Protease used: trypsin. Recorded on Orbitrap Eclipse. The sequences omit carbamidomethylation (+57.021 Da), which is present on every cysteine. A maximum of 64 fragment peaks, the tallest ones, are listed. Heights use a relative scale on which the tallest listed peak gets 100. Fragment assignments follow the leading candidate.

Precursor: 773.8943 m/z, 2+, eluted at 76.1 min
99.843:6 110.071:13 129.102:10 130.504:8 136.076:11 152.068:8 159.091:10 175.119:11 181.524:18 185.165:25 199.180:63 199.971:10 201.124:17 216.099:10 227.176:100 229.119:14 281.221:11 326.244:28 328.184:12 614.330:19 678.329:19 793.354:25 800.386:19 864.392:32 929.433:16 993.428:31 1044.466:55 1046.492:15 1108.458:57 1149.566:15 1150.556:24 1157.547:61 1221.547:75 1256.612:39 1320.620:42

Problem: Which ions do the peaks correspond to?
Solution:
- y1+, 175.119
- y5+, 678.329
- y6+, 793.354
- y7+, 864.392
- y8+, 993.428
- y9+, 1108.458
- y10+, 1221.547
- y11+, 1320.620
- b2+, 227.176
- b3+, 326.244
- y5-CH4SO+, 614.330
- y8-CH4SO+, 929.433
- y9-CH4SO+, 1044.466
- y10-CH4SO+, 1157.547
- y11-CH4SO+, 1256.612
- a2+, 199.180
- int(LD-CO), 201.124
- int(LD), 229.119

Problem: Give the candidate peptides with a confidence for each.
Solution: LLVLDEADEM[Oxidation]LNR, probability 0.99

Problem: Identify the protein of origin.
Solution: RNA helicase (TGME49_256770, A0A125YSV6), residues 167 to 179.

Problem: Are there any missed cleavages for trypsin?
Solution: The peptide contains none.

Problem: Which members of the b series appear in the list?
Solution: b2 and b3.

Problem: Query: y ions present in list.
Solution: y1, y5, y6, y7, y8, y9, y10 and y11.